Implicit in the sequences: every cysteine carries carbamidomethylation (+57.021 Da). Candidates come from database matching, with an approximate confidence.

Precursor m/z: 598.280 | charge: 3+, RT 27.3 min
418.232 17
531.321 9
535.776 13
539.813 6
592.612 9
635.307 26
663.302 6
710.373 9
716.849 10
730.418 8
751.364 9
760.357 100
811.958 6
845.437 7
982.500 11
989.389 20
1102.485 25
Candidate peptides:
1. CISYAESHDQALVGDK [high, 99%]
Molecular formula: C75H117N21O28S
Share of listed intensity explained: 70%
Cleavages seen: 8 of 15
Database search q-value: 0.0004
Residues whose order the peaks leave open: C1-I2, A5-S7, Q10-A11, V13-K16
Assignments:
y4: 418.232
y5: 531.321
y7: 730.418
y8: 845.437
y9: 982.500
y12++: 635.307
y13++: 716.849
y14++: 760.357
y14-H2O++: 751.364
precursor-NH3+++: 592.612

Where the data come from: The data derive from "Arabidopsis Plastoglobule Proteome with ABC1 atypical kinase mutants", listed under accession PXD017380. Sample: Arabidopsis thaliana. The sample: strain: Col-0; time: 2.5 weeks growth; medium: soil, 16 hour photoperiod. Peptides were generated by digestion with trypsin. Spectrometer: Q Exactive.